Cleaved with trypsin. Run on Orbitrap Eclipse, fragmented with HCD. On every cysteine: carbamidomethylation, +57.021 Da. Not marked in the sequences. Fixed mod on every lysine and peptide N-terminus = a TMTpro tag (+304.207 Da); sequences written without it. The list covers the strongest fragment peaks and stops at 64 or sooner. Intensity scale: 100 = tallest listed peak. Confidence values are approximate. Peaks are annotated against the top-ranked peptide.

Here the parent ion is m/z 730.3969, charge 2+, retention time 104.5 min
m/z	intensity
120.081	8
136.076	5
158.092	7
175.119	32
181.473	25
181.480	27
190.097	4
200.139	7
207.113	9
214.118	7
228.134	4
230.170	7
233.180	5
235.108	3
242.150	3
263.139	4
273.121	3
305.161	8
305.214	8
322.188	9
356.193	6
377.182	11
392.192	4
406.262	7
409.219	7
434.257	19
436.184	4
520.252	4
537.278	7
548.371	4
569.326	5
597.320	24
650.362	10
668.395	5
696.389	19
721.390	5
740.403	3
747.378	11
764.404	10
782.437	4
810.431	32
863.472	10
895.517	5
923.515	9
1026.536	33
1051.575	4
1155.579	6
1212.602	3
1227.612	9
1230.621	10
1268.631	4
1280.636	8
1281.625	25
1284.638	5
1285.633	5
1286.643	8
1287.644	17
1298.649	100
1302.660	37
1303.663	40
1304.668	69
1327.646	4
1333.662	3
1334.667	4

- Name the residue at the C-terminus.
  R, arginine.

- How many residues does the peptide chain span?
  9 amino acid residues.

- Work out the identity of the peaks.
  175.119 y1, 322.188 y2, 409.219 y3, 537.278 y4, 650.362 y5, 764.404 y6, 863.472 y7, 1026.536 y8, 434.257 b1, 597.320 b2, 696.389 b3, 810.431 b4, 923.515 b5, 1051.575 b6, 158.092 y1-NH3, 305.161 y2-NH3, 392.192 y3-NH3, 520.252 y4-NH3, 747.378 y6-NH3, 406.262 a1, 569.326 a2, 668.395 a3, 782.437 a4, 895.517 a5, 721.390 prec-H2O++, 356.193 int(NIQ), 377.182 int(YVN), 120.081 imm. F, 136.076 imm. Y, 305.214 cleaved tag

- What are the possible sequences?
  EYVNIQSFR (confidence 99%)